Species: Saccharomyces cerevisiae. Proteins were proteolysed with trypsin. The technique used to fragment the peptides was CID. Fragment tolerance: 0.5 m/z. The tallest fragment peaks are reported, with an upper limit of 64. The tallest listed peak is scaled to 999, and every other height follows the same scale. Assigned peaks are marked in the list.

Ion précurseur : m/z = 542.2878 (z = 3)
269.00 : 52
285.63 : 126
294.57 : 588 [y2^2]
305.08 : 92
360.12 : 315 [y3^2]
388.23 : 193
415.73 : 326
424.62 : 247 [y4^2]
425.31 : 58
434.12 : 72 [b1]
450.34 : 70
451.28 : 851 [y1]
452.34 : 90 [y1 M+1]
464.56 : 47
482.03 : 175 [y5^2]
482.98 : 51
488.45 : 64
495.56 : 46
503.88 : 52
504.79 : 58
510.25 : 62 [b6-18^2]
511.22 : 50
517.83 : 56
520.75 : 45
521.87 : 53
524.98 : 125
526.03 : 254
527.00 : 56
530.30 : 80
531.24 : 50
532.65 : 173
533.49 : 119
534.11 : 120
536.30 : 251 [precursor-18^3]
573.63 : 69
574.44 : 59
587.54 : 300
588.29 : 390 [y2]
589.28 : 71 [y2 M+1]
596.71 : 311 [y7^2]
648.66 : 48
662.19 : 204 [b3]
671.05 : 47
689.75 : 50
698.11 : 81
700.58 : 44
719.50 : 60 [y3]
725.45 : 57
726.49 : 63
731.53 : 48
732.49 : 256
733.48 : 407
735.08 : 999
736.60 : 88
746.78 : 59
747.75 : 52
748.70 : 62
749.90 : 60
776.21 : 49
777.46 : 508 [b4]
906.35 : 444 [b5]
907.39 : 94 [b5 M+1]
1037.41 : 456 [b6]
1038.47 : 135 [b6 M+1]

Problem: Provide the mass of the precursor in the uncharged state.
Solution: It comes to 1623.842 Da, via (m/z − 1.00728) × 3.

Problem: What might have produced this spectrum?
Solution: [iTRAQ8plex]-EVEDEMHK[iTRAQ8plex] (confident)

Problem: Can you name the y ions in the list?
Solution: y1, y2, y3, y4, y5 and y7.

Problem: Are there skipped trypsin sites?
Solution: Missed sites: 0.

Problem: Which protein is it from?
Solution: Tubulin beta chain (TUB2, P02557), residues 325 to 332.